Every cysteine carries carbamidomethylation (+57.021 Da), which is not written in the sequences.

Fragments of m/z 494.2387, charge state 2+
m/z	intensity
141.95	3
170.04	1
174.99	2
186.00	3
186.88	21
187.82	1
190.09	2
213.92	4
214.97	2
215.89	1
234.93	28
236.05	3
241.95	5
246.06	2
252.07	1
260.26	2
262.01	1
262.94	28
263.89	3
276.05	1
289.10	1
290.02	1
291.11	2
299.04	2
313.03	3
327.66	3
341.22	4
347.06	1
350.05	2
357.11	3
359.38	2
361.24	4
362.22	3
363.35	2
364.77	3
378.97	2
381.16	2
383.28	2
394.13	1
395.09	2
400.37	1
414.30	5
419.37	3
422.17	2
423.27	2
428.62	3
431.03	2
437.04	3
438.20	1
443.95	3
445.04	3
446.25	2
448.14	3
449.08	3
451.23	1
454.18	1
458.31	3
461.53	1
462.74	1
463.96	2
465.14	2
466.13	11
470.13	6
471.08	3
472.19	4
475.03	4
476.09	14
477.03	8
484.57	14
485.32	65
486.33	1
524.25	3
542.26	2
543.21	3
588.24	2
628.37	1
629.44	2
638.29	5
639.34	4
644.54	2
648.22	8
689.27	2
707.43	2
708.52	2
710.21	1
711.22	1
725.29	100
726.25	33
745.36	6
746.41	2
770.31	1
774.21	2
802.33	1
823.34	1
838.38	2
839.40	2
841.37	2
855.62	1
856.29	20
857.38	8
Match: MMSNYTLK
Chance of being right: 0.99
Mods: none
Molecular formula: C42H70N10O13S2
Precursor mass error: +6.4 ppm
Matched intensity: 54%
Bonds covered: 6 of 7
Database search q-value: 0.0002
Protein's organism: Escherichia coli
Measured neutral mass: 986.463 Da
Stretches of unproven order: L7-K8
Matched peaks:
* 725.29 = y6
* 485.32 = precursor-H2O²⁺
* 726.25 = y6 isotope
* 234.93 = a2
* 262.94 = b2
* 856.29 = y7
* 857.38 = y7 isotope
* 638.29 = y5
* 361.24 = y3
* 524.25 = y4
* 463.96 = b4
* 350.05 = b3
* 260.26 = y2

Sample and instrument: The biological material was derived from Escherichia coli. Conditions of this sample: material: cells. Digest: trypsin. Instrument: LTQ Orbitrap Elite (fragmentation by CID). The fragment scans are low resolution (about ±0.5 m/z).